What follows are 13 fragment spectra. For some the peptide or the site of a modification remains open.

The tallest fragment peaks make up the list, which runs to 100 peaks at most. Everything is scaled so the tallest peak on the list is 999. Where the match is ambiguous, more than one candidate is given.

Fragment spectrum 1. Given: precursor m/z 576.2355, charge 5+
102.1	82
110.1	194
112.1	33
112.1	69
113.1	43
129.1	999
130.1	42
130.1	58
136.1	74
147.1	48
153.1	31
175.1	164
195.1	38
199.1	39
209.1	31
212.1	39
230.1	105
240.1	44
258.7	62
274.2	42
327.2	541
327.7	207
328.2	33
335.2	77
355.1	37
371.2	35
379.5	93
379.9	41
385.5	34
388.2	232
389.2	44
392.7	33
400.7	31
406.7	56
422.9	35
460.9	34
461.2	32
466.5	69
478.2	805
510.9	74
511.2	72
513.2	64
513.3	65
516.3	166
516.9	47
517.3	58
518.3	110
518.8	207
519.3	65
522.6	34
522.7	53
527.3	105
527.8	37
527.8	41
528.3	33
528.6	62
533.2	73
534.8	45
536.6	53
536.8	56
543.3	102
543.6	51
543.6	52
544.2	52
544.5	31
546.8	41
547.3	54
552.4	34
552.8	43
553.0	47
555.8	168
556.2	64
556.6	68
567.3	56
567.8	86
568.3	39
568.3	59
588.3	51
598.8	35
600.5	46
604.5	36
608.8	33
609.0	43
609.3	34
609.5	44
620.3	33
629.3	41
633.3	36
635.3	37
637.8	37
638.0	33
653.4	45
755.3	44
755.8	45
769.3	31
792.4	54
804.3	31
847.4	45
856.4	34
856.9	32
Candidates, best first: unassigned

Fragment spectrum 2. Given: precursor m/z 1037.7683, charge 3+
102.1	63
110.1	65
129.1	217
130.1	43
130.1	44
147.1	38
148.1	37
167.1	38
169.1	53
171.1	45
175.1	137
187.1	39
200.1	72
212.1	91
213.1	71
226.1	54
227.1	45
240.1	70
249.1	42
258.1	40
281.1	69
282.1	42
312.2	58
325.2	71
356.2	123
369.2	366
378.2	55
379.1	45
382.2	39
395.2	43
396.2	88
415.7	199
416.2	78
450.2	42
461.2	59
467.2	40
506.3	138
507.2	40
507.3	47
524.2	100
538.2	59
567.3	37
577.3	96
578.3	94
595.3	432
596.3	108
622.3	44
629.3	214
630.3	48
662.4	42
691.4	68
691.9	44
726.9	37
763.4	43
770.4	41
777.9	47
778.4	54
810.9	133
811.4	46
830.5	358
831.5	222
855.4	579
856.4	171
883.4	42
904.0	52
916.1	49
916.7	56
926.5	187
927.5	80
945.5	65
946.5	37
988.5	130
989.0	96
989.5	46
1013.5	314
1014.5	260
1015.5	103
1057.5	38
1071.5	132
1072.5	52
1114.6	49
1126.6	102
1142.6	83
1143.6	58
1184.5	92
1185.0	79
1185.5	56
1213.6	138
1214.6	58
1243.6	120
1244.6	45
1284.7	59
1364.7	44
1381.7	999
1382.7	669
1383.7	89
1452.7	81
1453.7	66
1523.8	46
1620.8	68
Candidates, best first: unknown

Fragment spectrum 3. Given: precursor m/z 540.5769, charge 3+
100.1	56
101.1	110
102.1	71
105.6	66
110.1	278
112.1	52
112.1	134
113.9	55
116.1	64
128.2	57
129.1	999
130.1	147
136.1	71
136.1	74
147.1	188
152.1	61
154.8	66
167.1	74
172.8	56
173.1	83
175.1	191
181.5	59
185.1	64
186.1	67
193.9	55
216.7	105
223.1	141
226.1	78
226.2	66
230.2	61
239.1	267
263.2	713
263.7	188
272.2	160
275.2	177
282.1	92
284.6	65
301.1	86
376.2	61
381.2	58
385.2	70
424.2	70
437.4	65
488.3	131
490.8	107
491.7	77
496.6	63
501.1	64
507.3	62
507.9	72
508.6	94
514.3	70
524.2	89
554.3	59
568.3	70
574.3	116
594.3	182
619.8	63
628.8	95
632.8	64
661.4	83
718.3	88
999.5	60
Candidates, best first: no confident match

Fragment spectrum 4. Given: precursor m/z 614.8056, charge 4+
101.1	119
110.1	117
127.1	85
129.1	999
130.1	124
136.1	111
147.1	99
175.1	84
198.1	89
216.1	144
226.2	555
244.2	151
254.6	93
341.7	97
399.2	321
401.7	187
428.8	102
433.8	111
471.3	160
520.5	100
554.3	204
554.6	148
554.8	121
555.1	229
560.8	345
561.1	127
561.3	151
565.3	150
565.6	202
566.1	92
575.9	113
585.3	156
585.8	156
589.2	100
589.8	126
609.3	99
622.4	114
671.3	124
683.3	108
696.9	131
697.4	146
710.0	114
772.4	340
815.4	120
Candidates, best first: no reliable match

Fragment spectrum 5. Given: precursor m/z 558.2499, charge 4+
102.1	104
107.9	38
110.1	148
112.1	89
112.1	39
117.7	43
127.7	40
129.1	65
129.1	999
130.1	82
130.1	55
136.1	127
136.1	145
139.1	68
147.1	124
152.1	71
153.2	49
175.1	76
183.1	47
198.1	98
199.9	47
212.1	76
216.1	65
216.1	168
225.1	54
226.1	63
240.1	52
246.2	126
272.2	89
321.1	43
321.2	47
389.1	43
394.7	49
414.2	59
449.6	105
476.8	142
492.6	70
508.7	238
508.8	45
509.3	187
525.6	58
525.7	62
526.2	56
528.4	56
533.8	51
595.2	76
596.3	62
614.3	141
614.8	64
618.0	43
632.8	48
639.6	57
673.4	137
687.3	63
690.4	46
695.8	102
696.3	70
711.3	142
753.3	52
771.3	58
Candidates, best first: no reliable match

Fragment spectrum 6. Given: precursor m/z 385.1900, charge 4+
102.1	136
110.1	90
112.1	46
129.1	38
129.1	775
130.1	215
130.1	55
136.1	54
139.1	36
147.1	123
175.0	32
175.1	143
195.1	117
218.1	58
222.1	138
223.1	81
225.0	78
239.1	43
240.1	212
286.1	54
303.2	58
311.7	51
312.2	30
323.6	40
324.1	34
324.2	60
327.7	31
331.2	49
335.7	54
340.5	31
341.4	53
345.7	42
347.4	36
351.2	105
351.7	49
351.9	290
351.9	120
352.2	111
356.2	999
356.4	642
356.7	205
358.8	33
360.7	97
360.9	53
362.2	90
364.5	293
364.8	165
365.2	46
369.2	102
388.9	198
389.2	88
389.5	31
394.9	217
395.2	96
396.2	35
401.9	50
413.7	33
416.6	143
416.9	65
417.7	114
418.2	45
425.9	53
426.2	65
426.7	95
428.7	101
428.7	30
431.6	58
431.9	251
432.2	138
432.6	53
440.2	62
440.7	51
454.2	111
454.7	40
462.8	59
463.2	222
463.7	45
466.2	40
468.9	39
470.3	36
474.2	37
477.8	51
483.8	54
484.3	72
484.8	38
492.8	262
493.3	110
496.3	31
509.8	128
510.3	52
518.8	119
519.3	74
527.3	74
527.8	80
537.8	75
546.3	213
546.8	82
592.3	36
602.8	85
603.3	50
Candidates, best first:
  KS[+79.9663]ASGEGAAPEGLRK (40%)
  KSAS[+79.9663]GEGAAPEGLRK (10%)
The doubt is over which residue is modified.
Fragment annotation under the best match:
129.1 → y1-18
147.1 → y1
303.2 → y2
356.2 → b4-98
454.2 → b4
493.3 → b5-18

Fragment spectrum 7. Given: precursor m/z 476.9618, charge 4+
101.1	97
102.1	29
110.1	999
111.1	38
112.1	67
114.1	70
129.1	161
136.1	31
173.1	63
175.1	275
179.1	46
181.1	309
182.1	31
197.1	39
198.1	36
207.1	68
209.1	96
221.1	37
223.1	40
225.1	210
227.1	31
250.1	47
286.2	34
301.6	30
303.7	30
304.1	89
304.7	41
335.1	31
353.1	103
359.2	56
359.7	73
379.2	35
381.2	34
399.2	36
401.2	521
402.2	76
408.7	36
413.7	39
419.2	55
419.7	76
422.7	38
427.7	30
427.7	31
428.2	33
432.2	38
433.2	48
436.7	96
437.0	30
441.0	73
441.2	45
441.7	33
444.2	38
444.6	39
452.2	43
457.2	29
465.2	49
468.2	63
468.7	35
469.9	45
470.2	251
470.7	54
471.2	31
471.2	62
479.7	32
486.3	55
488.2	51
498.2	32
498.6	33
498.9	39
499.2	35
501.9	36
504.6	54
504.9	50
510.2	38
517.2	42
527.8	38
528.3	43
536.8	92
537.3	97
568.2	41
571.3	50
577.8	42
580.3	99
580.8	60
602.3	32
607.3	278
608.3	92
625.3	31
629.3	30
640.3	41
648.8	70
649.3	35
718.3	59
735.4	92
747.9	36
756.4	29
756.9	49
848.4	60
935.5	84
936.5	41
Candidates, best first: unidentified

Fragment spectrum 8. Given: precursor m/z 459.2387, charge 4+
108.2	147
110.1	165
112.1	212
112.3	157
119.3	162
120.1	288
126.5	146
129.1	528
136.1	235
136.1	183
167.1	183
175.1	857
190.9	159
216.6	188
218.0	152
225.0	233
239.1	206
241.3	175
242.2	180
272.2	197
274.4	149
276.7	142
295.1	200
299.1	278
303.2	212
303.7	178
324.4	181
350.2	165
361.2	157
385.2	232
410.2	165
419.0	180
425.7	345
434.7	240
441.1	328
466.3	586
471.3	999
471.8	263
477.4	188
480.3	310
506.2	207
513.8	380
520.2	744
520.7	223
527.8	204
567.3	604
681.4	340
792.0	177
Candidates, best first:
  KFKT[+79.9663]PLMIAEEKYR (65%)
Fragment annotation:
120.1 → imm F
136.1 → imm Y
175.1 → y1
385.2 → y9^3
466.3 → y3
471.3 → b8-98^2
520.2 → y8^2 or b8^2
567.3 → b4-18

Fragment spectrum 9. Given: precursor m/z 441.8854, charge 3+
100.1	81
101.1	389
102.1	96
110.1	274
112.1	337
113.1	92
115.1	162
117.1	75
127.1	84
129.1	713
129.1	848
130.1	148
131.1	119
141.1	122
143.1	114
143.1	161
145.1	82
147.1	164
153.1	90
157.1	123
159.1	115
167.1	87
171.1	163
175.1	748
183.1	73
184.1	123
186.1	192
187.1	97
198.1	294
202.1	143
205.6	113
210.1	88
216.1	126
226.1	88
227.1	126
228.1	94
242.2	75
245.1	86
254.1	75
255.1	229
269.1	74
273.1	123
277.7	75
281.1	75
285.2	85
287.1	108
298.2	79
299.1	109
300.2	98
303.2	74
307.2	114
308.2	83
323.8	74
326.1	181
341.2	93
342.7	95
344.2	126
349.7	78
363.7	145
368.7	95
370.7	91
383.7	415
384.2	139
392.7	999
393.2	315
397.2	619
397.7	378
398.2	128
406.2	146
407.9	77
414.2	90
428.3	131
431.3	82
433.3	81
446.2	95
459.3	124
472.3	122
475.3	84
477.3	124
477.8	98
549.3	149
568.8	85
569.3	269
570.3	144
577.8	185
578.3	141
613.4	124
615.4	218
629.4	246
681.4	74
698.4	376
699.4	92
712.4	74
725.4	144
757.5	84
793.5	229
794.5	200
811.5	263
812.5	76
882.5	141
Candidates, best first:
  QGSKPVNKET[+79.9663]R (98%)
Mass error: -0.0 ppm | Backbone bonds with an ion: 6 of 10
Fragment annotation:
101.1 → a1
175.1 → y1
186.1 → b2
245.1 → a3
255.1 → b3-18
273.1 → b3
299.1 → b6^2
323.8 → b9^3
613.4 → y4

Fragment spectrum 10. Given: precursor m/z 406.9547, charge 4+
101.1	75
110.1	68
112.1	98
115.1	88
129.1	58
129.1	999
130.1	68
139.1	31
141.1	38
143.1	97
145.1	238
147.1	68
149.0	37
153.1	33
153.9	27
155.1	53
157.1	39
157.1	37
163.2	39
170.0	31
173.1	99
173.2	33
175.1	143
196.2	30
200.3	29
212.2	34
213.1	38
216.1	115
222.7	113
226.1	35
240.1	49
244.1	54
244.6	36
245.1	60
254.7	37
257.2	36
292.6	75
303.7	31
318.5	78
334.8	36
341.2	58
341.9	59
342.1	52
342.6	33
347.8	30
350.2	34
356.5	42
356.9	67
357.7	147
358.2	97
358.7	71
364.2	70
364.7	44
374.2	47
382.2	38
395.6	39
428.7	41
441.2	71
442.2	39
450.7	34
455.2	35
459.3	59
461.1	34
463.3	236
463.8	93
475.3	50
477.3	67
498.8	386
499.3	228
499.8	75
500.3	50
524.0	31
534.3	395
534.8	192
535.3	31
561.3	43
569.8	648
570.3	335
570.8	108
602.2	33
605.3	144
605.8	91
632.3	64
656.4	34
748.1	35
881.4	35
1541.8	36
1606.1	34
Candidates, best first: none found

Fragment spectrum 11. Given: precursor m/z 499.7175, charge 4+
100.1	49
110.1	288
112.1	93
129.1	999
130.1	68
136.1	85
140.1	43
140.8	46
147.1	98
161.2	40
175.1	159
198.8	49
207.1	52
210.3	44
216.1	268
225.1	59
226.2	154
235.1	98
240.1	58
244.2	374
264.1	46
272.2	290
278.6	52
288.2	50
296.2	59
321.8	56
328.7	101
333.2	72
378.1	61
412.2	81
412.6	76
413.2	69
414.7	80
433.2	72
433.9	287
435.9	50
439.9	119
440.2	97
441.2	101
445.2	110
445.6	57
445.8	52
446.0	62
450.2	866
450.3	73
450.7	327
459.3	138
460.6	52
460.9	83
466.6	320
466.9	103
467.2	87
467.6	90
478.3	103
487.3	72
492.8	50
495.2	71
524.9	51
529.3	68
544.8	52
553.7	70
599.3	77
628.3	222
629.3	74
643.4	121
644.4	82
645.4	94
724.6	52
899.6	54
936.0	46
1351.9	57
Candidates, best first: unassigned

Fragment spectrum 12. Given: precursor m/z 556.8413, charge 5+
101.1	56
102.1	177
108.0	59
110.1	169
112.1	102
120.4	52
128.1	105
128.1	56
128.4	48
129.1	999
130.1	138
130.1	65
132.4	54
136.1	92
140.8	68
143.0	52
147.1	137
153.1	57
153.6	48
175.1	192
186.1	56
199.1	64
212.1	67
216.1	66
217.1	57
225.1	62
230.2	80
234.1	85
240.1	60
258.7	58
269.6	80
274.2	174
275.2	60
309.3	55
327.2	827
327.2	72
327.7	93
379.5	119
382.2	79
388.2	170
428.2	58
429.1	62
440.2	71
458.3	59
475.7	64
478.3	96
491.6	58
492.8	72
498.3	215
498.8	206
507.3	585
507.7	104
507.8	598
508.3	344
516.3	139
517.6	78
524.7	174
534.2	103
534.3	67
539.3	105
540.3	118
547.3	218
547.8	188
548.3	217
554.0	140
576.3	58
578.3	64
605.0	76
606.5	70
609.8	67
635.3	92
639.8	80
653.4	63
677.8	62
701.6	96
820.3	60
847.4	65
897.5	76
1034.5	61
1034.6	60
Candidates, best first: none found

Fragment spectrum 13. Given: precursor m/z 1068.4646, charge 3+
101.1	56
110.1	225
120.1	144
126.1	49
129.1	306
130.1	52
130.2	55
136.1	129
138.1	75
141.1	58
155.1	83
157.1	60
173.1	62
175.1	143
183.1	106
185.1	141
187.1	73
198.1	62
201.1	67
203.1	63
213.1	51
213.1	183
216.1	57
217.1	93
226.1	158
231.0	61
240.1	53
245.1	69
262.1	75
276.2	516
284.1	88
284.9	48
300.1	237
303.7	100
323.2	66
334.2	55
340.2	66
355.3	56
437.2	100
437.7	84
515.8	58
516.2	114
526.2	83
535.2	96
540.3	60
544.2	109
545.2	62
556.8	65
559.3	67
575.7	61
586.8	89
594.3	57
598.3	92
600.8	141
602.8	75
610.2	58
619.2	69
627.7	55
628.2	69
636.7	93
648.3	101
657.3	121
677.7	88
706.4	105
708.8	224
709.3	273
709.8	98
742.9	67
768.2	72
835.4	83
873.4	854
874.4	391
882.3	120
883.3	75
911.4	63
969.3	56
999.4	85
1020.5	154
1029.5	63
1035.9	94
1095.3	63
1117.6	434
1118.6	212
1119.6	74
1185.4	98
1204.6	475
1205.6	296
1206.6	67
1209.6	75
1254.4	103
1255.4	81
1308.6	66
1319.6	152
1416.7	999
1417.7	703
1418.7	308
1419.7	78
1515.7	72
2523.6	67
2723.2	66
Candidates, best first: no confident match

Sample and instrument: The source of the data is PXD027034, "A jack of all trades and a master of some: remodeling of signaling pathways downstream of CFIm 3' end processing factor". Sampled organism(s): Homo sapiens. Acquisition instrument: Q Exactive HF. Fragment m/z values are accurate only to about 0.5.